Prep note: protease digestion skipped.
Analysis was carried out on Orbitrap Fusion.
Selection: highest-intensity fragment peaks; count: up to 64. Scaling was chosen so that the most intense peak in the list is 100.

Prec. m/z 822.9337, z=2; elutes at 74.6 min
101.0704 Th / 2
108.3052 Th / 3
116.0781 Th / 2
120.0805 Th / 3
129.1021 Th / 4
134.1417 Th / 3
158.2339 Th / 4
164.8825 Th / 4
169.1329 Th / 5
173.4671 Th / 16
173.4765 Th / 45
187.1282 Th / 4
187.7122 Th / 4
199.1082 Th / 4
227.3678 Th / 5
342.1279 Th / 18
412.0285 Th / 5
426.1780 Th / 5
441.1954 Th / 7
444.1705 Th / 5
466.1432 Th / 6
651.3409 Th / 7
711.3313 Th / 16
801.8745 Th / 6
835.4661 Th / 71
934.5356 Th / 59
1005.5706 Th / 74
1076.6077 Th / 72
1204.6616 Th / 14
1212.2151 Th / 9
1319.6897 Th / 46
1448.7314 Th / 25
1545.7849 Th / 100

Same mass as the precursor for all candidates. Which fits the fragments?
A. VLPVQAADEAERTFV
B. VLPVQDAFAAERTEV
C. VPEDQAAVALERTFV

Best fit: C
Match counts for b and y ions: 2 for A, 1 for B and 11 for C.

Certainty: 0.99
Peaks accounted for:
- 101.0704: Q immonium
- 120.0805: F immonium
- 169.1329: a2
- 342.1279: int PED
- 441.1954: b4
- 444.1705: int EDQA
- 651.3409: y5
- 711.3313: b7
- 835.4661: y7
- 934.5356: y8
- 1005.5706: y9
- 1076.6077: y10
- 1204.6616: y11
- 1319.6897: y12
- 1448.7314: y13
- 1545.7849: y14